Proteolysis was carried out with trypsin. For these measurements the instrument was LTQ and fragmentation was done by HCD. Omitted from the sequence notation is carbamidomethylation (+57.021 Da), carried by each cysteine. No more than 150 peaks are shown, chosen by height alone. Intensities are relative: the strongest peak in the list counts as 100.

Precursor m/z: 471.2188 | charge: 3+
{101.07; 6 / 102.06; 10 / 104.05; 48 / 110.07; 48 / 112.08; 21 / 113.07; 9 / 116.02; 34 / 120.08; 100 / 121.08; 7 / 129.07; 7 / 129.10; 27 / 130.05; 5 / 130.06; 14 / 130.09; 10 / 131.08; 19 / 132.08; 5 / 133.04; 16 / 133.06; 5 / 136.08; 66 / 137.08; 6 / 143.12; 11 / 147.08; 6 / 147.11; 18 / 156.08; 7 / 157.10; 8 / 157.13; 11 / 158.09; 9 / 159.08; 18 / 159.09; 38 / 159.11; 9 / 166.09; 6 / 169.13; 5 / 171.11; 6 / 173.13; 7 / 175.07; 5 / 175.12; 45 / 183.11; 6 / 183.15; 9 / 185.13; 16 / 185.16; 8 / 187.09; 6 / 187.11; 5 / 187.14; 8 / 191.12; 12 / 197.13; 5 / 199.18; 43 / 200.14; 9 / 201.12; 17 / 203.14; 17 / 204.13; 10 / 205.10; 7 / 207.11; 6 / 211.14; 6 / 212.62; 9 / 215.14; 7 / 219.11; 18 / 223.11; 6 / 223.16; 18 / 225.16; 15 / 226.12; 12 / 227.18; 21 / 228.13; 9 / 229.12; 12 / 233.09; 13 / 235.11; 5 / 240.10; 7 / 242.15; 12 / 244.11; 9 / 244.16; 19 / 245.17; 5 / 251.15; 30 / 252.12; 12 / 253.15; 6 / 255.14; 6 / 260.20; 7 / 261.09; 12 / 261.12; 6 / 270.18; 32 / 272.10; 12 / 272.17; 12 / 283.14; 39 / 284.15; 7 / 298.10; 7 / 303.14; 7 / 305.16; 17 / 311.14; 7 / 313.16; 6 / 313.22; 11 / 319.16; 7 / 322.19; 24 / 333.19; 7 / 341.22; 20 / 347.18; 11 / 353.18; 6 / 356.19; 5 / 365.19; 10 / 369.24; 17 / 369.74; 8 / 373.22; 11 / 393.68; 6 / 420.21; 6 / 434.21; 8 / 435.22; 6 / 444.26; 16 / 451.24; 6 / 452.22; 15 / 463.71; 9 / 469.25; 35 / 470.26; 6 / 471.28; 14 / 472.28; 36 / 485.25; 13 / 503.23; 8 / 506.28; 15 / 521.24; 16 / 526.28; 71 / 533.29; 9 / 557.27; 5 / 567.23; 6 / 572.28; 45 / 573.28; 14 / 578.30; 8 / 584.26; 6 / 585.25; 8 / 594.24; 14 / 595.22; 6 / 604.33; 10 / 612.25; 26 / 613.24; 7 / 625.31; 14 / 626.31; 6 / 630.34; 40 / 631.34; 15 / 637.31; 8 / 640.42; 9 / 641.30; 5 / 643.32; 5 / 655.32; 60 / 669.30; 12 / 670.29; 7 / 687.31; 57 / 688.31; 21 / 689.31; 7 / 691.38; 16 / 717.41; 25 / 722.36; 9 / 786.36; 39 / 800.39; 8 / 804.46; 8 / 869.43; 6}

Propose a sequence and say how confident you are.
HINSCIDSYFR
Confidence: near certain, 99%
Other contenders: nothing close

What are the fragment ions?
110.07 imm(H); 120.08 imm(F); 121.08 imm(F) M+1; 133.04 imm(C(cam)); 136.08 imm(Y); 137.08 imm(Y) M+1; 158.09 y1-NH3; 175.12 y1; 223.16 a2; 251.15 b2; 305.16 y2-NH3; 322.19 y2; 347.18 b3-H2O; 365.19 b3; 434.21 b4-H2O; 452.22 b4; 485.25 y3; 572.28 y4; 573.28 y4 M+1; 584.26 a5; 594.24 b5-H2O; 595.22 b5-NH3; 612.25 b5; 669.30 y5-H2O; 687.31 y5; 688.31 y5 M+1; 689.31 y5 M+2; 800.39 y6

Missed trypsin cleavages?
No.

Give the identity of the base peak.
The peak at m/z 120.08 comes from imm(F), that is, the immonium ion of phenylalanine.

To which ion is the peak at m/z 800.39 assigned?
The peak at m/z 800.39 is assigned to y6, which represents the last 6 residues (IDSYFR), charge 1+.